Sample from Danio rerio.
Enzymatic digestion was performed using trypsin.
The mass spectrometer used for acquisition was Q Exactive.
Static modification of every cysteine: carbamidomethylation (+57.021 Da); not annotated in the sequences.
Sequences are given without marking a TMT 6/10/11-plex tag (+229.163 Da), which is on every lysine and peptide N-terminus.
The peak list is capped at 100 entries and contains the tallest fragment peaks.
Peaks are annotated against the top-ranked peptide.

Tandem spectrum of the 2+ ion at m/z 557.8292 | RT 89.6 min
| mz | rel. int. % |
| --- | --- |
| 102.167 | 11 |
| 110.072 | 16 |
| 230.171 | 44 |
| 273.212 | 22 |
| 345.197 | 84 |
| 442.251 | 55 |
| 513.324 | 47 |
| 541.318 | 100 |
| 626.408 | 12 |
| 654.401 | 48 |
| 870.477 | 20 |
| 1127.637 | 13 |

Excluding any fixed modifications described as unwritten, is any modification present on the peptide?
Modifications to report: none.

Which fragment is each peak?
* 345.197 = b1 +D
* 442.251 = b2 +P
* 541.318 = b3 +V
* 654.401 = b4 +L
* 870.477 = b6 +TD
* 513.324 = a3
* 626.408 = a4
* 230.171 = whole tag

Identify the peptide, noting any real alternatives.
DPVLTDIL
Confidence: very strong, 98%

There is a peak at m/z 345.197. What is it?
The peak at m/z 345.197 is b1: the first residue (D), charge 1+.

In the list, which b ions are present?
b1, b2, b3, b4 and b6.